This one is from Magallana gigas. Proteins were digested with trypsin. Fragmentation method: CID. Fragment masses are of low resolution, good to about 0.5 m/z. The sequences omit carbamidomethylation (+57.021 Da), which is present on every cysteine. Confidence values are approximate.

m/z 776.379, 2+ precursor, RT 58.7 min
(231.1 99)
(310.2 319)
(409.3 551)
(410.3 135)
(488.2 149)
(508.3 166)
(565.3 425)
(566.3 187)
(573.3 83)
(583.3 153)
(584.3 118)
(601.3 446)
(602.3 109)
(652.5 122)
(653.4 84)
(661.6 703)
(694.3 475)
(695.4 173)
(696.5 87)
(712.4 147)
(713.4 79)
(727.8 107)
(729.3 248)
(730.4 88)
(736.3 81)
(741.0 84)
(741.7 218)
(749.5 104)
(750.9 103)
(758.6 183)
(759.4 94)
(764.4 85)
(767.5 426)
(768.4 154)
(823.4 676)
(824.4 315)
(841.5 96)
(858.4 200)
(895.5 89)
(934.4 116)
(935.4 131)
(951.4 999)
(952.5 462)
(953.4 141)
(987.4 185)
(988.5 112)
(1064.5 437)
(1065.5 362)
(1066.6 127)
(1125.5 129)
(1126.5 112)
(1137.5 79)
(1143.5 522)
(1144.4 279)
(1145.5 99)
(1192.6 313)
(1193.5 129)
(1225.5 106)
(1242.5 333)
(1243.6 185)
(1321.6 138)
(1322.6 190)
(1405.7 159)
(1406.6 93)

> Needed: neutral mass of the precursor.
1550.743 Da, which is the difference m/z − 1.00728 multiplied by 2.

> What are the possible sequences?
TEEQLQEEGVVYK
Match probability: 99%

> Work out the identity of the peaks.
* 231.1 = b2
* 310.2 = y2
* 409.3 = y3
* 410.3 = y3 isotope
* 488.2 = b4
* 508.3 = y4
* 565.3 = y5
* 566.3 = y5 isotope
* 573.3 = a5
* 583.3 = b5-H2O
* 601.3 = b5
* 602.3 = b5 isotope
* 661.6 = y11++
* 694.3 = y6
* 695.4 = y6 isotope
* 729.3 = b6
* 730.4 = b6 isotope
* 767.5 = precursor-H2O++
* 823.4 = y7
* 824.4 = y7 isotope
* 858.4 = b7
* 934.4 = y8-NH3
* 951.4 = y8
* 952.5 = y8 isotope
* 987.4 = b8
* 988.5 = b8 isotope
* 1064.5 = y9
* 1065.5 = y9 isotope
* 1125.5 = b10-H2O
* 1143.5 = b10
* 1144.4 = b10 isotope
* 1192.6 = y10
* 1193.5 = y10 isotope
* 1225.5 = b11-NH3
* 1242.5 = b11
* 1243.6 = b11 isotope
* 1321.6 = y11
* 1405.7 = b12
* 1406.6 = b12 isotope

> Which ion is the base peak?
Peak m/z 951.4 -> y8: the last 8 residues (QEEGVVYK), charge 1+.

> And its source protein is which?
Dihydrolipoyl dehydrogenase (A0A8W8LVQ0), residues 396 to 408 (shared; other genes: 3).